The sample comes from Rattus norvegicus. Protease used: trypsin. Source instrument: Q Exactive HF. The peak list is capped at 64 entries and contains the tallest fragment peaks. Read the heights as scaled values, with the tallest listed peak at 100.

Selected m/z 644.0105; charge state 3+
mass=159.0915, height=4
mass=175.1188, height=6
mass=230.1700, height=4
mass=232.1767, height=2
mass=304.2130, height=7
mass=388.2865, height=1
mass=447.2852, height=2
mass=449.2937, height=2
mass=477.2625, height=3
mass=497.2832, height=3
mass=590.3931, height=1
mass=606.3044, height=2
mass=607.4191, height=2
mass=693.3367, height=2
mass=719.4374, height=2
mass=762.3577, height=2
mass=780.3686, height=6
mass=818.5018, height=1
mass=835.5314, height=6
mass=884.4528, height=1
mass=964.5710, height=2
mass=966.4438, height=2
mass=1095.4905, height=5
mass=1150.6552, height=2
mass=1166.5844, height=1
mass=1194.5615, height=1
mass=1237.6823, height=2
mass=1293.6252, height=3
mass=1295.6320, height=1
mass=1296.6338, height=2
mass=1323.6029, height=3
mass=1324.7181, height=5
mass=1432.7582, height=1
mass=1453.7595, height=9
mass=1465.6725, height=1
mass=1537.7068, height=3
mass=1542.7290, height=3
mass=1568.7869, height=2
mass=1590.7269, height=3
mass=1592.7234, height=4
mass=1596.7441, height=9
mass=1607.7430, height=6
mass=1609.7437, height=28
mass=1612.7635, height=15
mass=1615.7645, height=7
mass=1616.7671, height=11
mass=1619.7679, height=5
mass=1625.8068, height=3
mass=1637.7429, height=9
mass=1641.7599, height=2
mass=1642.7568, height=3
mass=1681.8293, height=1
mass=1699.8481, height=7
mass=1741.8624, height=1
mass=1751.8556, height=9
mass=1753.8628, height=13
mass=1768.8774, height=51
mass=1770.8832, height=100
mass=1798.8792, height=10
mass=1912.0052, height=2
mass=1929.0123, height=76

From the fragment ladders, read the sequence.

The precursor m/z of 644.0105 at charge 3+ translates to a neutral mass of 1929.010 Da.

y series (read from the C-terminus; start 19.018, water plus a proton):
y1 175.1188: +156.1010 = R
y2 607.4191: +432.3003 = K(+304.21)
y4 835.5314: +228.1123 = a gap consistent with D + L/I, or E + V, or M + P
y5 964.5710: +129.0396 = E
y6 1150.6552: +186.0842 = W
y7 1237.6823: +87.0271 = S
y8 1324.7181: +87.0358 = S
y9 1453.7595: +129.0414 = E
y10 1568.7869: +115.0274 = D
From the final y ion to the full peptide (MH+): 361.23 = G with the terminal +304.21

b series, read from the N-terminus, starting from a proton (1.007):
b2 477.2625: +476.2552 = a gap consistent with D + G, after taking off the terminal +304.21
b3 606.3044: +129.0419 = E
b4 693.3367: +87.0323 = S
b5 780.3686: +87.0319 = S
b6 966.4438: +186.0752 = W
b7 1095.4905: +129.0467 = E
b8 1194.5615: +99.0710 = V
b9 1323.6029: +129.0414 = E
Step from the final b ion to the whole peptide (MH+ - H2O): 588.40 = a gap consistent with K(+304.21) + R

Matched peptide: (+304.21)-GDESSWEVEK(+304.21)R. Calculated mass: 1929.009 Da.

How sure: 0.99
Marked peaks: {"159.0915": "Imm-W", "175.1188": "y(1)", "304.2130": "y(2)^2", "477.2625": "b(2)", "590.3931": "y(2)-17", "606.3044": "b(3)", "607.4191": "y(2)", "693.3367": "b(4)", "719.4374": "y(3)-17", "762.3577": "b(5)-18", "780.3686": "b(5)", "818.5018": "y(4)-17", "835.5314": "y(4)", "964.5710": "y(5)", "966.4438": "b(6)", "1095.4905": "b(7)", "1150.6552": "y(6)", "1194.5615": "b(8)", "1237.6823": "y(7)", "1323.6029": "b(9)", "1324.7181": "y(8)", "1453.7595": "y(9)", "1568.7869": "y(10)"}